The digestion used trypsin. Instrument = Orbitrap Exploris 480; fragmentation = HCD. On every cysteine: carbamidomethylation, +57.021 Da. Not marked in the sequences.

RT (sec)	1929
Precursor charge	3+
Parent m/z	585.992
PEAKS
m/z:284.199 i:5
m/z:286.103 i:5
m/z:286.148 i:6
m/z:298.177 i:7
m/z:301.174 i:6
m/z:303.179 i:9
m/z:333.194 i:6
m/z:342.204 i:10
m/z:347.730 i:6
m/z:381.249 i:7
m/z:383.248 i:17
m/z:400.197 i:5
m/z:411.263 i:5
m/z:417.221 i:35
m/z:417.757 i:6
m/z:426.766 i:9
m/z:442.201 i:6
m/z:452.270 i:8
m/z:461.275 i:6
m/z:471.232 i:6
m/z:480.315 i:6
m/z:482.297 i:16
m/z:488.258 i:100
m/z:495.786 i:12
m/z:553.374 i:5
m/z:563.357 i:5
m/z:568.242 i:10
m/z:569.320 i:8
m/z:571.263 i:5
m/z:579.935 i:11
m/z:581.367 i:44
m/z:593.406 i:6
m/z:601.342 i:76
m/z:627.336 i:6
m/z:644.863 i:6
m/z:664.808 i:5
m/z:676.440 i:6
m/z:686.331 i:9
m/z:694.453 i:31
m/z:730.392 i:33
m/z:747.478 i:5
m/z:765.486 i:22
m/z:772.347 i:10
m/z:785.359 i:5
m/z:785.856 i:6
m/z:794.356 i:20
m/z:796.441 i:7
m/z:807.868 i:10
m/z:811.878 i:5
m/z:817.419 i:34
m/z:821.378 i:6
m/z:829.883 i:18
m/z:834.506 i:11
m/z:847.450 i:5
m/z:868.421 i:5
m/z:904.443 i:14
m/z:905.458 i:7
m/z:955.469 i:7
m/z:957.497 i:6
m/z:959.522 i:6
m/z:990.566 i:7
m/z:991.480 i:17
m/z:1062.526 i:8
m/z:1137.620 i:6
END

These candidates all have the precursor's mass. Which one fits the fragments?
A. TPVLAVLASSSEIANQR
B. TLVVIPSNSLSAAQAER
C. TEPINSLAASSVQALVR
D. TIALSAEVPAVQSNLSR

TPVLAVLASSSEIANQR, labeled A.

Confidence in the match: 0.99
Fragment annotation: 303.179 -> y2; 417.221 -> y3; 488.258 -> y4; 601.342 -> y5; 301.174 -> y5^2+; 730.392 -> y6; 817.419 -> y7; 904.443 -> y8; 991.480 -> y9; 1062.526 -> y10; 298.177 -> b3; 411.263 -> b4; 482.297 -> b5; 581.367 -> b6; 694.453 -> b7; 765.486 -> b8; 286.148 -> y2-NH3; 400.197 -> y3-NH3; 471.232 -> y4-NH3; 563.357 -> b6-H2O; 676.440 -> b7-H2O; 747.478 -> b8-H2O; 834.506 -> b9-H2O; 1137.620 -> b12-H2O; 553.374 -> a6; 284.199 -> VLA internal; 381.249 -> PVLA internal; 593.406 -> PVLAVL internal